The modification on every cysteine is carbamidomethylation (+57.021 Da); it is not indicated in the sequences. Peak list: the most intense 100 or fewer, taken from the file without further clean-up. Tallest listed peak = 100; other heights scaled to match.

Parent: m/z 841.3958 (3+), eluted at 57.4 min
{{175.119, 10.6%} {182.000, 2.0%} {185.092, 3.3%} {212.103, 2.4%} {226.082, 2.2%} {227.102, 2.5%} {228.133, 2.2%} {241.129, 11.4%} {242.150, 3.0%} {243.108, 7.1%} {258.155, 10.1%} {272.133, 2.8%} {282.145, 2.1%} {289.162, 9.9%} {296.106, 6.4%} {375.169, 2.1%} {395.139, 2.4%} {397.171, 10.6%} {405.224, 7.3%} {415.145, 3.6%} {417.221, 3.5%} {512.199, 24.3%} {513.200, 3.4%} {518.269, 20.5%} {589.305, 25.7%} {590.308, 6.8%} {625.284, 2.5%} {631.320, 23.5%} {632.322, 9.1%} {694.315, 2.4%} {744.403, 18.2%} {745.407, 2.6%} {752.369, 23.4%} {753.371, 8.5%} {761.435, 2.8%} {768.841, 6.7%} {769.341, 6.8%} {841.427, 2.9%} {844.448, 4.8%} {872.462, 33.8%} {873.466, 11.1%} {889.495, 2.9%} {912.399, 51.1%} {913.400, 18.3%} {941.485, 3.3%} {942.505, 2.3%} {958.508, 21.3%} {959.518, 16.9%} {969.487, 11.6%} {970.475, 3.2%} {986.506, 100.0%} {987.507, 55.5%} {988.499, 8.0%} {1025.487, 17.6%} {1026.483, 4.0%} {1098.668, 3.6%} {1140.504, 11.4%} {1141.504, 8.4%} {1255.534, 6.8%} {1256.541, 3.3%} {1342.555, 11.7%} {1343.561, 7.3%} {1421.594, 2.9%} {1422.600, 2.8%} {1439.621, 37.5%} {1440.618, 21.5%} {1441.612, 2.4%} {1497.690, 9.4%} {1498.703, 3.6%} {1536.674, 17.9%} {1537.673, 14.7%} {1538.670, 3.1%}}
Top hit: TRFPELQNPPSDDICYATQNR 0.99
PTMs: only the fixed ones
Mass error: -0.0 ppm
Intensity explained: 91%
Bonds covered: 17 of 20
Order not shown by the fragments: T1-R2, P4-E5, P10-S11
Matched peaks:
- y1, 175.119
- int PS, 185.092
- int NP, 212.103
- int PE, 227.102
- b2-NH3, 241.129
- int LQ, 242.150
- int QN, 243.108
- b2, 258.155
- y2-NH3, 272.133
- int PPS, 282.145
- y2, 289.162
- int CYA, 395.139
- int PPSD, 397.171
- b3, 405.224
- int PSDD, 415.145
- y3, 417.221
- int PPSDD, 512.199
- int PPSDD 13C, 513.200
- y4, 518.269
- y5, 589.305
- y5 13C, 590.308
- int PPSDDI, 625.284
- b5, 631.320
- b5 13C, 632.322
- b6, 744.403
- b6 13C, 745.407
- y6, 752.369
- y6 13C, 753.371
- y13^2, 768.841
- y13^2 13C, 769.341
- b7, 872.462
- b7 13C, 873.466
- y7, 912.399
- y7 13C, 913.400
- a8, 958.508
- a8 13C, 959.518
- b8-NH3, 969.487
- b8, 986.506
- b8 13C, 987.507
- y8, 1025.487
- y8 13C, 1026.483
- y9, 1140.504
- y9 13C, 1141.504
- y10, 1255.534
- y10 13C, 1256.541
- y12, 1439.621
- y12 13C, 1440.618
- y12 13C2, 1441.612
- b13, 1497.690
- b13 13C, 1498.703
- y13, 1536.674
- y13 13C, 1537.673
- y13 13C2, 1538.670

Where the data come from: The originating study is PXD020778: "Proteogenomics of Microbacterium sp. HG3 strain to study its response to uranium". The sample material stems from Microbacterium sp. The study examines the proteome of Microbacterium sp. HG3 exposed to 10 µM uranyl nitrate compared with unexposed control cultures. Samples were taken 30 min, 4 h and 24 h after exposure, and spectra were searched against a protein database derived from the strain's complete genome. Enzyme used for proteolysis: trypsin. Measured on Q Exactive HF.